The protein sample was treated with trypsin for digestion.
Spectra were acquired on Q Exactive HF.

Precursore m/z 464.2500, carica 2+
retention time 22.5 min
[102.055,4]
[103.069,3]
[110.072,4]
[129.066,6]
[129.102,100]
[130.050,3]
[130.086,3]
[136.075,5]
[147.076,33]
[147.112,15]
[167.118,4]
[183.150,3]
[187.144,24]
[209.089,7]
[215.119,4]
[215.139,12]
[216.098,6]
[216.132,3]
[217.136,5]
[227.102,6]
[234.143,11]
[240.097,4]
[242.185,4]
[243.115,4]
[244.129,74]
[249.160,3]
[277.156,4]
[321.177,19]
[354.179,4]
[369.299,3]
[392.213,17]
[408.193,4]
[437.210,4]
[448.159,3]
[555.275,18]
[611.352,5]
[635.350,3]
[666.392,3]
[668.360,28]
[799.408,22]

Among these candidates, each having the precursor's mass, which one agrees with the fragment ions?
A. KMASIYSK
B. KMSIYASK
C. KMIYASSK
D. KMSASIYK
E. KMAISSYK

Answer: C (KMIYASSK). Count of matched b and y ions: 4 for A, 4 for B, 7 for C, 3 for D and 3 for E.

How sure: confident
Peak labels:
ion	m/z
y1-H2O	129.102
y6	668.360
y7	799.408
y3	321.177
y5	555.275
y4	392.213
y1	147.112
y2	234.143
imm(Y)	136.075
b2-NH3	243.115
internal-MIY	408.193
y1-NH3	130.086
y2-H2O	216.132